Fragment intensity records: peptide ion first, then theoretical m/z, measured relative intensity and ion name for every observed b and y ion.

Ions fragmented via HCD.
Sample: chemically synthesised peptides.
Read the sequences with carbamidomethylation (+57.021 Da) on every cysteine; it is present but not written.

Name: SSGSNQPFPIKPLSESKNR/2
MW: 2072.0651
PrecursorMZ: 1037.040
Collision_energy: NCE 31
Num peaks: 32
175.071 2 b2
175.119 11 y1
232.093 3 b3
289.162 5 y2
319.125 4 b4
417.257 3 y3
433.168 10 b5
504.289 21 y4
529.801 2 y9 2+
561.226 19 b6
633.331 5 y5
634.870 16 y11 2+
658.279 5 b7
708.404 3 y12 2+
720.363 8 y6
756.930 21 y13 2+
805.348 12 b8
820.960 2 y14 2+
833.448 4 y7
877.981 6 y15 2+
921.497 4 y16 2+
930.500 100 y8
950.008 8 y17 2+
993.524 4 y18 2+
1015.484 7 b10
1058.595 34 y9
1143.579 2 b11
1171.679 5 y10
1268.732 83 y11
1415.801 12 y12
1512.853 62 y13
1569.791 2 b15

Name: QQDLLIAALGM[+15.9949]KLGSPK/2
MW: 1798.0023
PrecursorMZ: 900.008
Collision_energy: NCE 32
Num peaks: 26
147.113 13 y1
244.166 38 y2
257.124 21 b2
331.198 11 y3
372.151 26 b3
388.219 14 y4
485.235 35 b4
501.303 9 y5
544.810 4 y11 2+
598.320 31 b5
601.352 4 y12 2+
629.398 12 y6
657.894 3 y13 2+
711.404 12 b6
771.950 5 y15 2+
776.433 3 y7
782.441 3 b7
833.455 43 y8
853.478 8 b8
946.539 24 y9
1017.576 46 y10
1088.613 100 y11
1170.619 10 b11
1201.697 67 y12
1314.781 27 y13
1542.892 9 y15

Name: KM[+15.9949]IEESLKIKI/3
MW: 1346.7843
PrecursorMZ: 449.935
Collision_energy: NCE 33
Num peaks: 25
132.102 79 y1
195.114 21 b3 2+
251.192 4 y4 2+
260.197 100 y2
276.138 21 b2
307.734 8 y5 2+
351.250 21 y6 2+
373.281 33 y3
389.222 29 b3
480.292 8 y8 2+
501.376 75 y4
518.264 42 b4
536.834 12 y9 2+
544.805 17 b9 2+
608.852 12 b10 2+
610.352 12 y10 2+
614.460 17 y5
647.307 25 b5
701.492 17 y6
734.339 25 b6
830.535 21 y7
847.423 25 b7
959.577 54 y8
975.518 12 b8
1088.602 8 b9

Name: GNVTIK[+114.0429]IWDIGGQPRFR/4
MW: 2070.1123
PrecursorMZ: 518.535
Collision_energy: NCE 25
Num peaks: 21
172.072 33 b2
175.119 5 y1
271.140 14 b3
310.847 4 y8 3+
372.188 10 b4
409.225 48 y7 2+
411.216 12 y10 3+
465.767 54 y8 2+
485.272 7 b5
523.281 100 y9 2+
529.623 33 y12 3+
567.318 32 y13 3+
575.341 4 y4
601.000 48 y14 3+
616.320 87 y10 2+
634.023 27 y15 3+
672.862 31 y11 2+
727.410 10 b6
793.931 27 y12 2+
840.494 15 b7
850.473 7 y13 2+

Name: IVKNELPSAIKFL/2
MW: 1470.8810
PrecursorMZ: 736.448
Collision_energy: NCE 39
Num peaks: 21
132.102 8 y1
213.160 30 b2
279.170 68 y2
407.265 100 y3
441.258 6 b8 2+
455.298 36 b4
520.349 12 y4
566.324 6 y10 2+
584.340 38 b5
591.386 4 y5
678.419 2 y6
697.424 30 b6
775.471 34 y7
794.477 2 b7
881.509 4 b8
888.555 6 y8
952.546 22 b9
1017.598 2 y9
1065.630 6 b10
1131.641 6 y10
1259.736 8 y11

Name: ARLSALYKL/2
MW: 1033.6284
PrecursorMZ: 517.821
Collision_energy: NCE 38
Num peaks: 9
132.102 9 y1
228.146 5 b2
260.197 22 y2
404.252 5 y7 2+
428.262 2 b4
499.299 43 b5
612.383 100 b6
775.446 62 b7
903.541 7 b8

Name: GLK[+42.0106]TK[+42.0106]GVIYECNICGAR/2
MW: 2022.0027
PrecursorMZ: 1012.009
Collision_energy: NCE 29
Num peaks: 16
175.119 11 y1
303.178 23 y3
341.218 59 b3
441.276 7 b8 2+
442.266 30 b4
463.208 14 y4
576.292 12 y5
768.461 9 b7
850.366 31 y7
979.408 35 y8
1142.472 100 y9
1255.556 85 y10
1354.624 23 y11
1411.646 84 y12
1581.751 13 y13
1682.799 14 y14

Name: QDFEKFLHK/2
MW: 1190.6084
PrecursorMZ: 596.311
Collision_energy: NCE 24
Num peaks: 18
147.113 100 y1
244.093 71 b2
284.172 73 y2
336.713 3 y5 2+
391.161 23 b3
397.256 26 y3
401.235 4 y6 2+
474.769 80 y7 2+
520.204 23 b4
523.259 87 b8 2+
544.324 57 y4
648.299 8 b5
672.419 55 y5
795.367 8 b6
801.462 35 y6
908.451 29 b7
948.530 75 y7
1045.510 45 b8

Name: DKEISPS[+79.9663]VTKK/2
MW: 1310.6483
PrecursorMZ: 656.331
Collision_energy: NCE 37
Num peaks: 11
147.113 57 y1
244.129 62 b2
275.208 26 y2
373.172 100 b3
376.255 28 y3
475.324 30 y4
486.256 32 b4
573.288 9 b5
739.375 11 y6
826.407 13 y7
939.491 17 y8

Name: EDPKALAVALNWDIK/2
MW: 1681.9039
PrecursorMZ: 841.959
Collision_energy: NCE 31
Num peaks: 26
147.113 14 y1
245.077 7 b2
260.197 34 y2
375.224 13 y3
470.225 4 b4
541.262 23 b5
561.303 17 y4
654.346 12 b6
671.398 13 y12 2+
675.346 24 y5
719.924 100 y13 2+
725.383 6 b7
777.438 2 y14 2+
788.430 23 y6
824.451 7 b8
859.467 55 y7
895.488 6 b9
958.536 48 y8
1008.572 4 b10
1029.573 74 y9
1122.615 1 b11
1142.657 52 y10
1213.694 62 y11
1341.789 6 y12
1423.722 2 b13
1438.842 1 y13

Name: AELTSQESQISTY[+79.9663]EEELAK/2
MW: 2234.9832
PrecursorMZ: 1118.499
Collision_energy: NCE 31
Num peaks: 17
147.113 4 y1
201.087 23 b2
218.150 7 y2
314.171 17 b3
331.234 6 y3
415.219 18 b4
460.277 4 y4
502.251 5 b5
589.319 16 y5
718.362 6 y6
759.352 5 b7
961.391 22 y7
974.443 6 b9
1062.439 17 y8
1149.471 100 y9
1262.555 38 y10
1477.646 34 y12

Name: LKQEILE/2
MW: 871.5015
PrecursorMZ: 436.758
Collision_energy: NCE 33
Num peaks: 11
148.060 100 y1
242.186 13 b2
250.147 3 b4 2+
261.145 37 y2
306.689 2 b5 2+
370.245 14 b3
374.229 1 y3
499.287 48 b4
612.372 38 b5
725.456 4 b6
759.425 12 y6